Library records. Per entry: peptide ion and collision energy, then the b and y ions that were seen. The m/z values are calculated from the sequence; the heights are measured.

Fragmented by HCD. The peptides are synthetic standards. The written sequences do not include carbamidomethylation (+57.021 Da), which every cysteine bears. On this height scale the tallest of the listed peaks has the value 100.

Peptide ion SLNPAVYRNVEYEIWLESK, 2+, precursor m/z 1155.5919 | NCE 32
(147.113,18) (y1)
(201.123,23) (b2)
(234.145,82) (y2)
(315.166,9) (b3)
(363.187,40) (y3)
(476.271,42) (y4)
(483.256,7) (b5)
(622.325,11) (b11(2+))
(662.351,67) (y5)
(768.378,27) (b13(2+))
(775.435,16) (y6)
(824.920,13) (b14(2+))
(904.477,7) (y7)
(917.960,20) (b15(2+))
(998.512,20) (y16(2+))
(1015.532,9) (b9)
(1055.534,9) (y17(2+))
(1067.541,7) (y8)
(1114.600,18) (b10)
(1243.643,37) (b11)
(1406.706,15) (b12)
(1535.749,100) (b13)
(1648.833,70) (b14)
(1834.912,26) (b15)
(1947.996,10) (b16)

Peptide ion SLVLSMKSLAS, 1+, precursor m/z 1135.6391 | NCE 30
(201.123,50) (b2)
(300.192,100) (b3)
(413.276,30) (b4)
(500.308,41) (b5)
(505.298,40) (y5)
(631.348,16) (b6)
(636.339,24) (y6)
(723.371,17) (y7)
(759.443,13) (b7)
(836.455,8) (y8)
(846.475,95) (b8)
(959.559,31) (b9)
(1030.597,32) (b10)

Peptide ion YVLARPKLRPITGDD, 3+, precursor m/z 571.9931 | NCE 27
(134.045,5) (y1)
(249.072,2) (y2)
(263.139,14) (b2)
(306.093,1) (y3)
(376.223,1) (b3)
(407.141,1) (y4)
(549.351,1) (b9(2+))
(603.361,1) (b5)
(617.278,1) (y6)
(634.359,1) (y11(2+))
(654.419,2) (b11(2+))
(669.878,10) (y12(2+))
(704.943,2) (b12(2+))
(726.420,100) (y13(2+))
(733.454,5) (b13(2+))
(775.954,16) (y14(2+))
(790.967,13) (b14(2+))
(886.463,1) (y8)
(1111.611,1) (y10)

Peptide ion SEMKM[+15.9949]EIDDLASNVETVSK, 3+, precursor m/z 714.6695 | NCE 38
(147.113,61) (y1)
(217.082,88) (b2)
(234.145,93) (y2)
(333.213,45) (y3)
(434.261,67) (y4)
(476.217,14) (b4)
(490.707,10) (b8(2+))
(548.220,10) (b9(2+))
(563.304,76) (y5)
(623.253,24) (b5)
(662.372,53) (y6)
(752.295,76) (b6)
(776.415,37) (y7)
(863.447,100) (y8)
(934.484,80) (y9)
(980.406,8) (b8)
(1095.433,65) (b9)

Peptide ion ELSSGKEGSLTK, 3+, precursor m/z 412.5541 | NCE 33
(147.113,54) (y1)
(224.642,1) (y4(2+))
(243.134,6) (b2)
(248.160,63) (y2)
(361.245,12) (y3)
(381.721,20) (y7(2+))
(410.232,55) (y8(2+))
(438.209,3) (b9(2+))
(448.277,12) (y4)
(453.748,85) (y9(2+))
(497.264,90) (y10(2+))
(505.298,59) (y5)
(553.806,3) (y11(2+))
(634.341,100) (y6)
(762.436,13) (y7)
(819.457,36) (y8)
(906.489,8) (y9)
(993.521,2) (y10)

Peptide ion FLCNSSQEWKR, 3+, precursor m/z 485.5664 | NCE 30
(175.119,34) (y1)
(261.160,15) (b2)
(303.214,5) (y2)
(460.733,18) (y7(2+))
(489.293,11) (y3)
(517.754,21) (y8(2+))
(597.770,100) (y9(2+))
(618.336,15) (y4)
(654.312,25) (y10(2+))
(746.394,18) (y5)
(833.426,21) (y6)
(920.458,19) (y7)
(1034.501,13) (y8)

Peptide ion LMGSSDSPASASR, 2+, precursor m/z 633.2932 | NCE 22
(175.119,2) (y1)
(245.132,41) (b2)
(262.151,5) (y2)
(302.153,11) (b3)
(333.188,5) (y3)
(389.185,11) (b4)
(420.220,5) (y4)
(439.204,1) (y9(2+))
(476.217,4) (b5)
(491.257,2) (y5)
(511.231,22) (y11(2+))
(576.751,34) (y12(2+))
(588.310,31) (y6)
(591.244,11) (b6)
(675.342,23) (y7)
(678.276,8) (b7)
(790.369,15) (y8)
(846.366,2) (b9)
(877.401,28) (y9)
(933.398,2) (b10)
(964.433,12) (y10)
(1004.435,3) (b11)
(1021.454,100) (y11)
(1152.495,3) (y12)